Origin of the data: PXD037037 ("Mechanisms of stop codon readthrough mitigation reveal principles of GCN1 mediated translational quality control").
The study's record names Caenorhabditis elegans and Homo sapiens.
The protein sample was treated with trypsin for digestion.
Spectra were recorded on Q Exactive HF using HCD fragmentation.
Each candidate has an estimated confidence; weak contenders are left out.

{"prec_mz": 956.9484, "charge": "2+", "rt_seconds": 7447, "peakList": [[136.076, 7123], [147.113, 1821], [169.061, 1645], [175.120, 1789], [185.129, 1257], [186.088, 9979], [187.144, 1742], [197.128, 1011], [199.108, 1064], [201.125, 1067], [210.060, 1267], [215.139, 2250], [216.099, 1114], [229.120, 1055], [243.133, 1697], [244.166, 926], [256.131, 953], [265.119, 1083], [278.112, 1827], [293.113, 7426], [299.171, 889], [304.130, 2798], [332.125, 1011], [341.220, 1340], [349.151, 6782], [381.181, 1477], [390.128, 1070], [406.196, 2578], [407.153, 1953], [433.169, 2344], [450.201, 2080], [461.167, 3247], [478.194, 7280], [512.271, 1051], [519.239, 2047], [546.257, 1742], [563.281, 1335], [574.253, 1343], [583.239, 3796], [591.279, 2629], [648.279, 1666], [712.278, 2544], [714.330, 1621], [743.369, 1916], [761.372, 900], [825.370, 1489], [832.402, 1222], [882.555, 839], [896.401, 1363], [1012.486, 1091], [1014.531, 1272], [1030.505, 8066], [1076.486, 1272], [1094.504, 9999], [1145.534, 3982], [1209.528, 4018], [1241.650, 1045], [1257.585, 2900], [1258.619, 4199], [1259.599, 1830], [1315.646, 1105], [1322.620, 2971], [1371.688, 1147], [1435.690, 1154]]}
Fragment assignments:
- y1, 147.113
- y3, 381.181
- y5, 583.239
- y6, 712.278
- y7, 825.370
- y8, 896.401
- y10, 1094.504
- y11, 1209.528
- y12, 1322.620
- y13, 1435.690
- b2, 186.088
- b3, 349.151
- b4, 478.194
- b5, 591.279
- y5-64, 519.239
- y7-64, 761.372
- y8-64, 832.402
- y10-64, 1030.505
- y10-18, 1076.486
- y11-64, 1145.534
- y12-64, 1258.619
- b2-17, 169.061
- b3-17, 332.125
- b4-17, 461.167
- b5-17, 574.253
- a4, 450.201
- a5, 563.281
- AL internal, 185.129
- PT internal, 199.108
- LD-28 internal, 201.125
- EI-28 internal, 215.139
- LD internal, 229.120
- EI internal, 243.133
- YE-28 internal, 265.119
- NY internal, 278.112
- YE internal, 293.113
- YEI internal, 406.196
- PTALE internal, 512.271
- imm Y, 136.076
Best candidate: ANYEILDPTALESDM[+15.9949]SK
How sure: 99%
Next best: -
Formula: C81H129N19O32S | Monoisotopic mass: 1911.8772 Da | Bond coverage: 12 of 16 | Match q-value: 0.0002 | Protein match: RBR-type E3 ubiquitin transferase (ari-1.4, Q9NA31) | Taxon: Caenorhabditis elegans